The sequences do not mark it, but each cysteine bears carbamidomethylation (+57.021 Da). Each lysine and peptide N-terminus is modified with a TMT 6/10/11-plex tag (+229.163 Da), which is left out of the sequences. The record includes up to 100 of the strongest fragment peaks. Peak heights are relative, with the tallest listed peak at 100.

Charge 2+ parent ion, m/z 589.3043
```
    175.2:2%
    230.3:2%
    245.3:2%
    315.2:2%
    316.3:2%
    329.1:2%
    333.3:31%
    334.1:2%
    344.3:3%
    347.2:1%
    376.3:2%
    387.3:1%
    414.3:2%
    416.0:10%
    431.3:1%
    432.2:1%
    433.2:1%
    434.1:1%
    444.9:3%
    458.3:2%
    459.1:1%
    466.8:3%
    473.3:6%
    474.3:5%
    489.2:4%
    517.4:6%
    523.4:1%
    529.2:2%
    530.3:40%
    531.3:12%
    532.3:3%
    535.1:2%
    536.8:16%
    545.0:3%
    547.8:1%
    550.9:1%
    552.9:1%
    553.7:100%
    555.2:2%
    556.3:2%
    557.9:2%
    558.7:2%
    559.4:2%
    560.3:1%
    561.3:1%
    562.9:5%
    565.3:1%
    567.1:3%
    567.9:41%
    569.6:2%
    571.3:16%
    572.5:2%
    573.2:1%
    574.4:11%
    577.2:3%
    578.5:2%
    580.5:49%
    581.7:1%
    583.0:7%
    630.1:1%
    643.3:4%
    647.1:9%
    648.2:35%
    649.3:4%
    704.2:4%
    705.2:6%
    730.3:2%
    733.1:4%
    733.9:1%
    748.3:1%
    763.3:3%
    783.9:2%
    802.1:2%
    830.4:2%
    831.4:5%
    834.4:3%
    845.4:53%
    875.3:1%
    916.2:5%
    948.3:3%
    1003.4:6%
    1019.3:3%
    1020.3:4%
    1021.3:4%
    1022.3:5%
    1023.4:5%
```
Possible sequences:
1. NADLSDASR (0.99)
PTMs: only the fixed ones
Molecular formula: C44[13C]4H81N14[15N]O19
Precursor mass error: +0.2 ppm
Matched intensity: 40%
Backbone bonds with an ion: 6 of 8
Organism: Mus musculus
Observed mass: 1176.594 Da
Residues the ladder does not order: S5-D6, A7-S8
Peak identities: {"845.4": "b6", "580.5": "prec-H2O++", "530.3": "b3", "648.2": "y6", "333.3": "y3", "531.3": "b3 M+1", "1003.4": "b8", "643.3": "b4", "649.3": "y6 M+1", "834.4": "y8", "344.3": "b1", "763.3": "y7", "315.2": "y3-H2O", "175.2": "y1"}

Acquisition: Sample source (organism): Mus musculus. Digestion protease: trypsin. Spectra were acquired by CID fragmentation. Fragment tolerance: 0.5 m/z.